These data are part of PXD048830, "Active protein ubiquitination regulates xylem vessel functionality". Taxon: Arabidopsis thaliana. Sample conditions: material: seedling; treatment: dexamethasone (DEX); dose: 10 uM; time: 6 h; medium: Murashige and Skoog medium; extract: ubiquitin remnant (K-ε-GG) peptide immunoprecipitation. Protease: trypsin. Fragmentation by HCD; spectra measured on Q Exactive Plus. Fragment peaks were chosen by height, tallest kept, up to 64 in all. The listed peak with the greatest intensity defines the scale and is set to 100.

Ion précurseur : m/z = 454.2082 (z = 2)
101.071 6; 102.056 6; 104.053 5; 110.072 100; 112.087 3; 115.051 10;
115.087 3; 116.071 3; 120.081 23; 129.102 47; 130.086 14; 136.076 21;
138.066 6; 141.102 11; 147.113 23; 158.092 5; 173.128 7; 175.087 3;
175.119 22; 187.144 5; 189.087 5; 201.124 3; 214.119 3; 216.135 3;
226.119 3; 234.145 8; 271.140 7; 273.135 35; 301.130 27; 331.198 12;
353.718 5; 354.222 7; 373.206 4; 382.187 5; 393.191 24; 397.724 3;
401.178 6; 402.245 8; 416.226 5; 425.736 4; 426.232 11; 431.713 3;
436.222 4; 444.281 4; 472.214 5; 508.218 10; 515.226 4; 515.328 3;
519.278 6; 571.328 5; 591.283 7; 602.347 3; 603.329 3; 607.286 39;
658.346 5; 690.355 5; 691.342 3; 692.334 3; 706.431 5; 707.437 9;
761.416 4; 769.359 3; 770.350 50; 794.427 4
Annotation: 175.119 -> y1, 393.191 -> y3, 508.218 -> y4, 607.286 -> y5, 770.350 -> y6, 301.130 -> b2, 515.226 -> b4, 158.092 -> y1-NH3, 382.187 -> b3-H2O, 273.135 -> a2, 104.053 -> Imm-M, 110.072 -> Imm-H, 112.087 -> Imm-R-NH3, 136.076 -> Imm-Y
Proposed peptides:
1. HYVDMSR [99%]
Mods: none; Molecular formula: C38H58N12O12S; Precursor error: +0.1 ppm; Intensity explained: 50%; Bonds covered: 5 of 6; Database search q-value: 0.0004; Order not shown by the fragments: M5-S6